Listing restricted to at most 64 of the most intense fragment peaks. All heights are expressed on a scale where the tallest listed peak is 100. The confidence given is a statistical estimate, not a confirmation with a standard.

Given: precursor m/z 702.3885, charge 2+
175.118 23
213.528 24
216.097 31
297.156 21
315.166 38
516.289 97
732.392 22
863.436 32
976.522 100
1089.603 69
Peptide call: NTVIIMTTNLGAR, probability 0.99
Modified residues: none
Formula: C59H106N18O19S
Theoretical neutral mass: 1402.7602 Da
Mass error: +1.6 ppm
Assigned peaks:
976.522 y9
1089.603 y10
315.166 b3
863.436 y8
216.097 b2
175.118 y1
732.392 y7
297.156 b3-18

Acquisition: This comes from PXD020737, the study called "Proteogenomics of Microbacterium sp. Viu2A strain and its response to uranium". In terms of species, the sample is from Microbacterium sp. Proteolysis was carried out with trypsin. The data come from Q Exactive HF.